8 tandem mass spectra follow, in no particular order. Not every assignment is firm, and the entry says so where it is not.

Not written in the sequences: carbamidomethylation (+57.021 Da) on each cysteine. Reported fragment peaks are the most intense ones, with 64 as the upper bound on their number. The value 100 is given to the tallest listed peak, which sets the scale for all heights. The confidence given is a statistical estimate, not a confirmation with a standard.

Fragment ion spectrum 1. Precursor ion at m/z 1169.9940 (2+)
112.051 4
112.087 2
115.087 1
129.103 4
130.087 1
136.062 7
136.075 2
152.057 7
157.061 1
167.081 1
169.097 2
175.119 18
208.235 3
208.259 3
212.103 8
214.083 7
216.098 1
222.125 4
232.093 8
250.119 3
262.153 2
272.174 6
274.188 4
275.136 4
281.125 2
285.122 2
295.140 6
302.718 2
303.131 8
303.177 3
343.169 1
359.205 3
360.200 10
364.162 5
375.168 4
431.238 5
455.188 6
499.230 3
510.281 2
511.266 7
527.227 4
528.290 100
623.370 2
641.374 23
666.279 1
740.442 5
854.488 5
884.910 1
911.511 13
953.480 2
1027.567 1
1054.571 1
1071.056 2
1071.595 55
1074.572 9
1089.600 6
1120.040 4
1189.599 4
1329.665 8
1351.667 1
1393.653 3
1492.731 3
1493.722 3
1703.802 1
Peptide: SSGAST(+79.97)PNYGM(+15.99)DYGNVLPAGQR with an M+1 precursor
Assignment confidence: 80%
Runners-up: SSGAS(+79.97)TPNYGM(+15.99)DYGNVLPAGQR with an M+1 precursor, 15%
Peak identities, assuming the first: y5 (528.290), y6 (641.374), y1 (175.119), y9 (911.511), y3 (360.200), y10 (1074.572), b3 (232.093), int(PN) (212.103), y13-CH4SO (1329.665), b4 (303.131), y5-NH3 (511.266), b3-H2O (214.083), y8 (854.488), y7 (740.442), y4 (431.238), int(PNY) (375.168), a4 (275.136), y11 (1189.599), y13 (1393.653), y14-CH4SO isotope (1493.722), y14-CH4SO (1492.731), y2 (303.177), imm(R-NH3) (112.087), b4-H2O (285.122), int(PA) (169.097), imm(Y) (136.075), int(SGA) (216.098), y3-NH3 (343.169), b2-H2O (157.061)

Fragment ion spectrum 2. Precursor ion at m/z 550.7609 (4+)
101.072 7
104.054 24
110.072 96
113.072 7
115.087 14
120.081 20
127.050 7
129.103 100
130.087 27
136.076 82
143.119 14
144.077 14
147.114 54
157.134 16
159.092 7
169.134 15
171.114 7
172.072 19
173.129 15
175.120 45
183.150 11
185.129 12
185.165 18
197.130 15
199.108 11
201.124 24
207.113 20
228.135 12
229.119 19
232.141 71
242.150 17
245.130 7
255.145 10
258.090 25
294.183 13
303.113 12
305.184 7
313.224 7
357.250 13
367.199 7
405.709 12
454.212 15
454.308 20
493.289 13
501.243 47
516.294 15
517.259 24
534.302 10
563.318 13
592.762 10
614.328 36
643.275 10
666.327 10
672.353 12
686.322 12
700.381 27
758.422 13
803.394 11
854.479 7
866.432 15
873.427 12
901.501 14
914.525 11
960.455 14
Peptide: NGMVFREPGGGHSCVIGPDGR with an M+1 precursor
Assignment confidence: 90%
Runners-up: none close
Peak identities: imm(H) (110.072), y2 (232.141), y5 (501.243), y1 (175.120), y6 (614.328), imm(M) (104.054), imm(F) (120.081), b2 (172.072), a2 (144.077), y9 (960.455), b3 (303.113), y8 (873.427)

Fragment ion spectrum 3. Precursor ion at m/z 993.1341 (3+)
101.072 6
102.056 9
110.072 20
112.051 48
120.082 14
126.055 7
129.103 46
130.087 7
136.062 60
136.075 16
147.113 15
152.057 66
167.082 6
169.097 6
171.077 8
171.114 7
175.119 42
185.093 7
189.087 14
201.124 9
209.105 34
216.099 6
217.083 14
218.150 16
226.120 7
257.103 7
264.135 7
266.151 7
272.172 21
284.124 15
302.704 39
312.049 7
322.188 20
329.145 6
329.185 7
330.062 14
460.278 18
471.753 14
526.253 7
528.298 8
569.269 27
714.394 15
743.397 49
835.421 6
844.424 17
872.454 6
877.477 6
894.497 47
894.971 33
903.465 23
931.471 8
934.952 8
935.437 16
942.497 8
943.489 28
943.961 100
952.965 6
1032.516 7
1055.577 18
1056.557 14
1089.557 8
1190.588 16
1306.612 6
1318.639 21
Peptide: KTAS(+79.97)RDTSILGSTSGQDTGTSTPADLEAK with an M+2 precursor
Assignment confidence: 30%
Runners-up: KTASRDTS(+79.97)ILGSTSGQDTGTSTPADLEAK with an M+2 precursor, 25%; KT(+79.97)ASRDTSILGSTSGQDTGTSTPADLEAK with an M+2 precursor, 15%; KTASRDT(+79.97)SILGSTSGQDTGTSTPADLEAK with an M+2 precursor, 15%
Peak identities, assuming the first: y7 (743.397), y1-H2O (129.103), y4 (460.278), b10-H3PO4 (1055.577), b17-H3PO4++ (844.424), y2 (218.150), y12 (1190.588), y1 (147.113), b9-H3PO4++ (471.753), imm(E) (102.056), y2-NH3 (201.124), y9 (931.471), b10-H3PO4++ (528.298), b9-H3PO4 (942.497), y11 (1089.557), y1-NH3 (130.087), y10 (1032.516), y3-H2O (329.185), imm(Q) (101.072), b26-NH3++ (1306.612)

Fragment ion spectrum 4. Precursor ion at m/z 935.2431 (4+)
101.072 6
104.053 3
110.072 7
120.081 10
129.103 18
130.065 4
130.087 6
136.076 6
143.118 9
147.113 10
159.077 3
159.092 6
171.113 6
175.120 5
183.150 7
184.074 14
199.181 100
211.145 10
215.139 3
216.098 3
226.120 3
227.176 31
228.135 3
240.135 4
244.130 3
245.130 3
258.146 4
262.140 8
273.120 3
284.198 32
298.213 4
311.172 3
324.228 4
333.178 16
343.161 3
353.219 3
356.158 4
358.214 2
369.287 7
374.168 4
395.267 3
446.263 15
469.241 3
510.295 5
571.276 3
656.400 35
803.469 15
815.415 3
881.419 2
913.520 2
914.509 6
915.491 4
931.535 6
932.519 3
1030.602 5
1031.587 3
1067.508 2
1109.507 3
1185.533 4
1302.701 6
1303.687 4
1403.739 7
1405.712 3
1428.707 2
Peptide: LIGLSANTLGSHEGWINDIKDVTGSQVQFPIIADK with an M+1 precursor
Assignment confidence: 55%
Runners-up: LIGLSAN(+0.98)TLGSHEGWINDIKDVTGSQVQFPIIADK, 15%; LIGLSANTLGSHEGWIN(+0.98)DIKDVTGSQVQFPIIADK, 10%
Peak identities, assuming the first: a2 (199.181), y6 (656.400), b3 (284.198), b2 (227.176), y1-H2O (129.103), y3 (333.178), y7 (803.469), y4 (446.263), y1 (147.113), int(PI) (211.145), imm(F) (120.081), int(IG-CO) (143.118), y2 (262.140), int(PI-CO) (183.150), imm(H) (110.072), y8 (931.535), int(IG) (171.113), imm(W) (159.092), imm(Q) (101.072), y8-NH3 (914.509), y1-NH3 (130.087), y12 (1302.701), y9 (1030.602), int(PIIAD) (510.295), int(PII) (324.228), int(IIA) (298.213), int(GLS) (258.146), int(GLS-H2O) (240.135), int(SANT) (374.168), int(IND) (343.161), int(NT) (216.098), int(FP) (245.130), int(IN) (228.135), y2-H2O (244.130), int(TL) (215.139), int(SA) (159.077), int(SAN) (273.120), int(PIIA) (395.267), y8-H2O (913.520), int(FPI) (358.214)

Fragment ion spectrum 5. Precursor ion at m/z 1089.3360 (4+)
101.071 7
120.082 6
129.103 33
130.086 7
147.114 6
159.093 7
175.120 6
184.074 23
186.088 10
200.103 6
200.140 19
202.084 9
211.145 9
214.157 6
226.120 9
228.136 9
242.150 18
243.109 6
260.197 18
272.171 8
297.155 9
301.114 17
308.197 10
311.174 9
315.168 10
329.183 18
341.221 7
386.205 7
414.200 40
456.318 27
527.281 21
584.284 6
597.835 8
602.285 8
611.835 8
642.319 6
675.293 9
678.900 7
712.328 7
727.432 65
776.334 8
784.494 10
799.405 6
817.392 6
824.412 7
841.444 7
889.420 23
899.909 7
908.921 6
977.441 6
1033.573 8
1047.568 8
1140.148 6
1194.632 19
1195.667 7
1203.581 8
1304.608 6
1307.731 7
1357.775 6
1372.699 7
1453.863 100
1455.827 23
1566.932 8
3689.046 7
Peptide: KEACWTISNITAGNSAQIQSVIDANIIPPLIHLLSHADLK with an M+2 precursor
Assignment confidence: 80%
Runners-up: none close
Peak identities: y13 (1453.863), y13++ (727.432), int(IDAN) (414.200), y1-H2O (129.103), b7 (889.420), int(NI-CO) (200.140), int(QI) (242.150), y2 (260.197), b3 (329.183), int(DAN) (301.114), int(ISN) (315.168), int(IPP) (308.197), int(AN) (186.088), int(ISN-H2O) (297.155), b5 (675.293), int(IP) (211.145), int(NI) (228.136), int(SN) (202.084), b3-H2O (311.174), b10 (1203.581), y14 (1566.932), y9 (1033.573), b6 (776.334), b10++ (602.285), y12++ (678.900), imm(W) (159.093), y22-NH3++ (1195.667), imm(Q) (101.071), y1-NH3 (130.086), int(AQ) (200.103), y1 (147.114), int(AGN) (243.109), y21++ (1140.148), b15++ (817.392), b11 (1304.608)

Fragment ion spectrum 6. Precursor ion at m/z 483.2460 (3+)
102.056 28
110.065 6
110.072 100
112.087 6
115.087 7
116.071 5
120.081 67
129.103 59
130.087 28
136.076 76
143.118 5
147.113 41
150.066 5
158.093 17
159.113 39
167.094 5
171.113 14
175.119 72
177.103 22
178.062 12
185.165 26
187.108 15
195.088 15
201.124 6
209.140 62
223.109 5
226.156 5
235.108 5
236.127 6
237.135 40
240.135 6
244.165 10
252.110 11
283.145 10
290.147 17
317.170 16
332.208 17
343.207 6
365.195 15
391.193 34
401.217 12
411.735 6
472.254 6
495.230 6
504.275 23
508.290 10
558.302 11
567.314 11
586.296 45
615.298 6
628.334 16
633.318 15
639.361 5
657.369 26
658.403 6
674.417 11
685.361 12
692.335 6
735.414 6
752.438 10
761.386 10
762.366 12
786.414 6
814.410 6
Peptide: VRTDGGVEEISER with an M+1 precursor
Assignment confidence: 99%
Runners-up: none close
Peak identities: y1 (175.119), b2-NH3++ (120.081), b6 (586.296), y3 (391.193), imm(E) (102.056), a7 (657.369), y4 (504.275), y1-NH3 (158.093), y5++ (317.170), y5 (633.318), b7 (685.361), y6 (762.366), a6 (558.302), a8 (786.414), b4 (472.254), imm(R-NH3) (112.087), b8 (814.410), y5-H2O (615.298)

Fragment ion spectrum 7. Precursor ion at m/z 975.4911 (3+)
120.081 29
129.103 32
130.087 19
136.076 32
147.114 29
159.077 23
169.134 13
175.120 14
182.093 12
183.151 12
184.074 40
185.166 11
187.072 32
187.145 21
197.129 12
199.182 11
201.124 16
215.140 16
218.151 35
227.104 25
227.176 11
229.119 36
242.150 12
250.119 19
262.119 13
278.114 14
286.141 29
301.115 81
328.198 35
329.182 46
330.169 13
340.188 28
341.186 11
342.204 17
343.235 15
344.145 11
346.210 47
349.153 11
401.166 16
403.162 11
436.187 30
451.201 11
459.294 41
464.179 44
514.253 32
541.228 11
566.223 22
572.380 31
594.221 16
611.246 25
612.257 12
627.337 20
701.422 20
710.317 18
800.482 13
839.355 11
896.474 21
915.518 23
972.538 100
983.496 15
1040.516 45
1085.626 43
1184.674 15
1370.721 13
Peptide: DANYFVEGDASVATIDAVLGDVELIQAK with an M+1 precursor
Assignment confidence: 99%
Runners-up: none close
Peak identities: y9 (972.538), b3 (301.115), y3 (346.210), y3-NH3 (329.182), b4 (464.179), y10 (1085.626), y4 (459.294), int(VE) (229.119), y2 (218.151), y3-H2O (328.198), imm(Y) (136.076), y1-H2O (129.103), b2 (187.072), y5 (572.380), a4 (436.187), y1 (147.114), imm(F) (120.081), int(VEG) (286.141), b5 (611.246), y8 (915.518), a2 (159.077), int(TI-CO) (187.145), y6 (701.422), int(NY-CO) (250.119), y1-NH3 (130.087), b6 (710.317), int(VEL) (342.204), y2-NH3 (201.124), b5-NH3 (594.221), int(TI) (215.140), int(VEGD) (401.166), int(NY) (278.114), int(TID) (330.169), int(TI-H2O) (197.129), int(IQ) (242.150), int(DVE) (344.145), int(LI-CO) (199.182), int(ANY) (349.153), b7 (839.355), int(LI) (227.176)

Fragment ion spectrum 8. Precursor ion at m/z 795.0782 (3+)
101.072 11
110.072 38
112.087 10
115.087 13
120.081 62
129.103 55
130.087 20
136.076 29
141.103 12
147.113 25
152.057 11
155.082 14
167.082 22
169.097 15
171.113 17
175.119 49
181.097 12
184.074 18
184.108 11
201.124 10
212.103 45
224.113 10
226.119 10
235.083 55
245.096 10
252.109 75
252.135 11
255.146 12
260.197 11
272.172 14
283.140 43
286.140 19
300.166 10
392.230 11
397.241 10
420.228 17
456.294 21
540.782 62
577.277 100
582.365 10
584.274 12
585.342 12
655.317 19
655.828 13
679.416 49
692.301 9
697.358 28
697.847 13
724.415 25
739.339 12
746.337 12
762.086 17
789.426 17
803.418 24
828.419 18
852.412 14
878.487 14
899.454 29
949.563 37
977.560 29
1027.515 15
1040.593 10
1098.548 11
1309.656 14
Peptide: RDAGSGS(+79.97)LPRTPTDLVPPGPALK with an M+1 precursor
Assignment confidence: 35%
Runners-up: RDAGSGSLPRT(+79.97)PTDLVPPGPALK with an M+1 precursor, 30%; RDAGS(+79.97)GSLPRTPTDLVPPGPALK with an M+1 precursor, 20%
Peak identities, assuming the first: b11-H3PO4++ (540.782), y1-H2O (129.103), y7 (679.416), y1 (147.113), b16-H3PO4++ (803.418), y1-NH3 (130.087), p-H3PO4+++ (762.086), b16++ (852.412), b14++ (746.337), y2 (260.197), y6 (582.365), imm(R-NH3) (112.087)

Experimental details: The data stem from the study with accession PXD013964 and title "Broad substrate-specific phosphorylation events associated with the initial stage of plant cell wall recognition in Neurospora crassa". The origin of the sample is Neurospora crassa. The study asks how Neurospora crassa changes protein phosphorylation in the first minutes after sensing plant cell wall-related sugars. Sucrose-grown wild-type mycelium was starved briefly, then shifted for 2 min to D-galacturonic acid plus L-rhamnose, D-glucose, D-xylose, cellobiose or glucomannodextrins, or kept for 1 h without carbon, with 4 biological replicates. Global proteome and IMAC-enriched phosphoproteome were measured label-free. Cleaved with trypsin. Spectra from Q Exactive.